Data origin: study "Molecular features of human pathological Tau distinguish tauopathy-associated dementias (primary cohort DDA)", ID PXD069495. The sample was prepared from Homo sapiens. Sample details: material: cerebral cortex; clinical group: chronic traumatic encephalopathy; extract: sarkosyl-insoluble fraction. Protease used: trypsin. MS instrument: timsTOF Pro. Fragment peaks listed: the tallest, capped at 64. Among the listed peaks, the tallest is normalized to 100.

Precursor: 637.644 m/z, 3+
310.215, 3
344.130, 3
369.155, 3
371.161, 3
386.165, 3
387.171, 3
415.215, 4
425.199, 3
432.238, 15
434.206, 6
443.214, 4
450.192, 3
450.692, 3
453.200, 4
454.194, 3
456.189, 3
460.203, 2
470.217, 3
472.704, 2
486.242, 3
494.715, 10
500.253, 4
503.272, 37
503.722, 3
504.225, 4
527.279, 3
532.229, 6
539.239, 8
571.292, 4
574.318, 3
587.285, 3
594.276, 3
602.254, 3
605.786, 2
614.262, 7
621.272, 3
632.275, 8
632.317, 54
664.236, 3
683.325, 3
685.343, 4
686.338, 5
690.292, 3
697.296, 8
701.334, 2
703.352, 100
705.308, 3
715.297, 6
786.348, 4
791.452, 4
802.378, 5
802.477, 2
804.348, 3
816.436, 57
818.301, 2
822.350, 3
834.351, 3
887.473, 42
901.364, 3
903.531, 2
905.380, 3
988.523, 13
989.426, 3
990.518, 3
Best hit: AVC(pam)M(diox)LSNTTAIAEAWAR
Est. probability: 0.85
Alternatives: none
Modified residues: propionamide on C3 and dioxidation on M4
Elemental formula: C80H131N23O27S2
Share of listed intensity explained: 64%
Bond coverage: 9 of 16
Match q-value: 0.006
Interpreted peaks:
m/z 703.352: y6+
m/z 816.436: y7+
m/z 632.317: y5+
m/z 887.473: y8+
m/z 503.272: y4+
m/z 432.238: y3+
m/z 988.523: y9+
m/z 415.215: y3-NH3+
m/z 685.343: y6-H2O+
m/z 621.272: b5+
m/z 486.242: y4-NH3+
m/z 822.350: b7+
m/z 690.292: b6-H2O+
m/z 905.380: b8-H2O+